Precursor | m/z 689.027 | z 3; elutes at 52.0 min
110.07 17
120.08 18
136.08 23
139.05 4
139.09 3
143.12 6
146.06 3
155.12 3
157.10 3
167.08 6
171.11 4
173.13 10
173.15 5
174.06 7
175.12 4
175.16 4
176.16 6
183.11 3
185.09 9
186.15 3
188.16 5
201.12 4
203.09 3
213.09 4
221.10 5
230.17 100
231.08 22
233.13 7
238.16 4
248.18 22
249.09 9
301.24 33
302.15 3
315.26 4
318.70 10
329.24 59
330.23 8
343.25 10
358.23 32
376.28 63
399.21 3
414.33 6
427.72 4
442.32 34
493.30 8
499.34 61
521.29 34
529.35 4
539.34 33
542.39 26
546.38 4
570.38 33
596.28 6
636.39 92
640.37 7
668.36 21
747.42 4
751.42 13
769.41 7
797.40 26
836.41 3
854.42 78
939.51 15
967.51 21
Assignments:
mz,ion
120.08,imm(F)
136.08,imm(Y)
143.12,int(GI-28)
171.11,int(GI)
173.13,int(TV-28)
183.11,int(TV-18)
185.09,int(DP-28)
201.12,int(TV)
213.09,int(DP)
221.10,int(M[Oxidation]T-28)
230.17,intact tag
231.08,int(M[Oxidation]T-18)
249.09,int(M[Oxidation]T)
318.70,y3(2+)
330.23,a1
358.23,b1
376.28,y1
493.30,a2
521.29,b2
539.34,y2
636.39,y3
640.37,a3
668.36,b3
751.42,y4
769.41,a4
797.40,b4
836.41,b5-18
854.42,b5
939.51,a6
967.51,b6
Possible peptides: {"[TMT6plex]-QYFEGIM[Oxidation]TVDPYK[TMT6plex]": 0.99}
PTMs: a TMT 6/10/11-plex tag on the N-terminus, oxidation on M7 and a TMT 6/10/11-plex tag on K13; Formula: C90[13C]8H147N17[15N]2O27S; Monoisotopic mass: 2064.0644 Da; Intensity explained: 63%; Cleavages seen: 10 of 12; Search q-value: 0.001; Species: Plasmodium falciparum; Observed mass: 2064.059 Da

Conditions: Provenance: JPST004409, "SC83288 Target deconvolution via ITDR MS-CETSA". Sample: Plasmodium falciparum. Target deconvolution of the antimalarial compound SC83288 in live Plasmodium falciparum using isothermal dose-response mass spectrometry cellular thermal shift assay (ITDR-MS-CETSA). Cells were treated with a 10-point drug concentration range plus DMSO, heated at one of four temperatures (37, 50, 55, 60 °C), and the dose series was multiplexed by TMT labelling and split into 20 high-pH fractions per temperature. Conditions of this sample: run type: fraction series; material: live cells; treatment: SC83288 dose series and vehicle (DMSO); thermal challenge temperature: 37 °C; TMT channels: 10-point SC83288 concentration range and DMSO; fraction: 8. The proteins were cleaved with trypsin. For these measurements the instrument was Q Exactive and fragmentation was done by HCD.